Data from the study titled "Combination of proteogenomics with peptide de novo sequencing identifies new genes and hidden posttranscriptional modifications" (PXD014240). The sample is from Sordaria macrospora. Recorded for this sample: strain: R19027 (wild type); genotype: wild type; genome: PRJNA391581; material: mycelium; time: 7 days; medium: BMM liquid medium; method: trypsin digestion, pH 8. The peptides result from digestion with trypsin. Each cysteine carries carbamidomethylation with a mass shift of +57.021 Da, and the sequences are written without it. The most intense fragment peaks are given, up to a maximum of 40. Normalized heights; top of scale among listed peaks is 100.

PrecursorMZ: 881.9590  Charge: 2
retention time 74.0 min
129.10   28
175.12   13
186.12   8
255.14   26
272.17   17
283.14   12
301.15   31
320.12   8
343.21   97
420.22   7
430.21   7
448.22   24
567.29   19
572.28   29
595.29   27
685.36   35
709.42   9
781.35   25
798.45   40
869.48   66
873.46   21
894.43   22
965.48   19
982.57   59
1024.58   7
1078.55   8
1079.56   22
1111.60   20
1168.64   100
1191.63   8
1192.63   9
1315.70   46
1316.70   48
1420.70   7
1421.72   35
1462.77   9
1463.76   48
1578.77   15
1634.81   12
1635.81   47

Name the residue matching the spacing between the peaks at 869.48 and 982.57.
Gap of 113.09 observed, consistent with residue mass 113.08 for leucine or isoleucine (L/I).

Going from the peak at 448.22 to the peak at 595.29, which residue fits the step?
Measured gap 147.07 versus residue mass 147.07: a match to phenylalanine (F).

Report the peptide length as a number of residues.
Length: 16 residues.

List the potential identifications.
- KGDFFGELALLNDAPR	99%

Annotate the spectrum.
1168.64  y11
343.21  y3
869.48  y8
982.57  y9
1316.70  y12 iso1
1315.70  y12
798.45  y7
685.36  y6
301.15  b3
572.28  y5
595.29  b5
255.14  y2-NH3
781.35  b7
448.22  b4
894.43  b8
1111.60  y10
965.48  b9
567.29  a5
272.17  y2
175.12  y1
283.14  b3-H2O
1634.81  y15
1192.63  b11 iso1
1462.77  y13
320.12  internal GDF
1191.63  b11
1078.55  b10
186.12  b2
420.22  a4
1420.70  b13
430.21  b4-H2O

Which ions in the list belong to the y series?
y1, y2, y3, y5, y6, y7, y8, y9, y10, y11, y12, y13 and y15.